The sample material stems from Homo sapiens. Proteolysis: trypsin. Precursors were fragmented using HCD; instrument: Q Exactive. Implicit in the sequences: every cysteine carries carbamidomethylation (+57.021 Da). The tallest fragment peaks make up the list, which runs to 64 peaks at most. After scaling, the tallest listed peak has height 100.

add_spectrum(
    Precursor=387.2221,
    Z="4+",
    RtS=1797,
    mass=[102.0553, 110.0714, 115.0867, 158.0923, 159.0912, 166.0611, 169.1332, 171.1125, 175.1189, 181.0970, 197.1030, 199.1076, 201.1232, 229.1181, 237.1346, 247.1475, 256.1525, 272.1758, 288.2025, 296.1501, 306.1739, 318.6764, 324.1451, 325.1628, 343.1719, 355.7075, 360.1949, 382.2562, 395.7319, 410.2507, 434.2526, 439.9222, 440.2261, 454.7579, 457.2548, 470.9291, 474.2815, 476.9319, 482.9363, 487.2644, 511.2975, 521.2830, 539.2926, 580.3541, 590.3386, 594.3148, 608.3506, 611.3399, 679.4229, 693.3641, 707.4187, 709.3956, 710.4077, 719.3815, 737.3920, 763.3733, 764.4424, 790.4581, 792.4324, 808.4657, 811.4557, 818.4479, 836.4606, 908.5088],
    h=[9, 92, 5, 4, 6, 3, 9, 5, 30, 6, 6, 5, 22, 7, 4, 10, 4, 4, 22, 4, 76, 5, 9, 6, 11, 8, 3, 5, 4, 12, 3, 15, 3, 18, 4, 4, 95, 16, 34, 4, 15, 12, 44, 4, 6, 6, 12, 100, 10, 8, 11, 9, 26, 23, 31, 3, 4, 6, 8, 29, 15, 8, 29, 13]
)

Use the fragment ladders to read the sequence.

A neutral mass of 1544.859 Da follows from the precursor at m/z 387.2221 with charge 4+.

From a start of water plus a proton (19.018), the y ions read from the C-terminal end:
y1 175.1189: +156.1011 = R
y2 288.2025: +113.0836 = L/I
y3 474.2815: +186.0790 = W
y4 611.3399: +137.0584 = H
y5 710.4077: +99.0678 = V
y6 811.4557: +101.0480 = T
y7 908.5088: +97.0531 = P
Subtracting the last y ion from MH+: 637.36 = unidentified residues

We read the b series from the N-terminus, starting from a proton (1.007):
b2 229.1181: +228.1108 = perhaps D + L/I, or E + V, or M + P (order unknown)
b? 539.2926: +310.1745 = unidentified residues
b? 836.4606: +297.1680 = unidentified residues

Given the precursor mass, the b ion at 539.2926 and the y ion at 908.5088 break bonds that are 99.07 apart: V

The steps fix [gap 228.1108][gap 310.1745]VPTVHWLR, where a mass stands for residues that they leave open. Any L could be I.

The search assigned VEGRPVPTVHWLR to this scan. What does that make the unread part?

VE weighs 228.111, for the gap of 228.1108.
GRP weighs 310.175, for the gap of 310.1745.
The whole peptide comes to 1544.858 Da, against 1544.859 measured.

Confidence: 99%
Peak assignments: 102.0553: immonium E, 110.0714: immonium H, 158.0923: y(1)-NH3+, 159.0912: immonium W, 171.1125: PT-CO internal, 175.1189: y(1)+, 181.0970: PT-H2O internal, 199.1076: PT internal, 201.1232: a(2)+, 229.1181: b(2)+, 237.1346: VH internal, 288.2025: y(2)+, 296.1501: HW-CO internal, 306.1739: y(4)++, 324.1451: HW internal, 325.1628: EGR-H2O internal, 343.1719: EGR internal, 355.7075: y(5)++, 410.2507: GRPV internal, 439.9222: y(11)+++, 440.2261: EGRP internal, 454.7579: y(7)++, 457.2548: y(3)-NH3+, 474.2815: y(3)+, 482.9363: y(12)+++, 511.2975: a(5)+, 521.2830: b(5)-H2O+, 539.2926: b(5)+, 594.3148: y(4)-NH3+, 611.3399: y(4)+, 710.4077: y(5)+, 808.4657: a(8)+, 811.4557: y(6)+, 818.4479: b(8)-H2O+, 836.4606: b(8)+, 908.5088: y(7)+